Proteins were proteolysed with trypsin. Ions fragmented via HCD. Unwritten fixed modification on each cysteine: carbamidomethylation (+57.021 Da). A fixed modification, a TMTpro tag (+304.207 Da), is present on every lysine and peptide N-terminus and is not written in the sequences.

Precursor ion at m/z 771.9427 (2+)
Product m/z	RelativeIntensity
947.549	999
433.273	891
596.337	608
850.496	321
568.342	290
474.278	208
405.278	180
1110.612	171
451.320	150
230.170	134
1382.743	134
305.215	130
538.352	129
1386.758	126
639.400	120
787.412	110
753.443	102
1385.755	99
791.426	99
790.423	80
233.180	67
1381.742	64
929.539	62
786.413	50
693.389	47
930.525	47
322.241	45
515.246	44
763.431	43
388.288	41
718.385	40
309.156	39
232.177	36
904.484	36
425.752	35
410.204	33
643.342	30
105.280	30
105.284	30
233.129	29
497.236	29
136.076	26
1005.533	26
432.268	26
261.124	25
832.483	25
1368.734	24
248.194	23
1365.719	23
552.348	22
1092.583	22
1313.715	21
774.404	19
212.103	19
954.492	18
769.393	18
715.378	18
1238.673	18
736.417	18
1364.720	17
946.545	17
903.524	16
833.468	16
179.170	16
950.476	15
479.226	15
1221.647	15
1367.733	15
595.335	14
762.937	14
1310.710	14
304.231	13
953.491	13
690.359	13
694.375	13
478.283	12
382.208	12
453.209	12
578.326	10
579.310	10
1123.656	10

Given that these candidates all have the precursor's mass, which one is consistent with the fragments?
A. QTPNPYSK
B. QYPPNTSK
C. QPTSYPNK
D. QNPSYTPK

Choose B, QYPPNTSK. Match counts for b and y ions: 6 for A, 14 for B, 4 for C and 4 for D.

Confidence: very high
Ions assigned: 451.320 is y1, 538.352 is y2, 639.400 is y3, 753.443 is y4, 850.496 is y5, 425.752 is y5²⁺, 947.549 is y6, 474.278 is y6²⁺, 1110.612 is y7, 433.273 is b1, 596.337 is b2, 693.389 is b3, 904.484 is b5, 1005.533 is b6, 736.417 is y4-NH3, 832.483 is y5-H2O, 833.468 is y5-NH3, 929.539 is y6-H2O, 930.525 is y6-NH3, 578.326 is b2-H2O, 579.310 is b2-NH3, 405.278 is a1, 568.342 is a2, 762.937 is prec-H2O²⁺, 763.431 is prec-NH3²⁺, 212.103 is int(PN), 233.129 is int(YP-CO), 261.124 is int(YP), 309.156 is int(PPN), 410.204 is int(PPNT), 497.236 is int(PPNTS), 136.076 is immonium Y, 305.215 is cleaved tag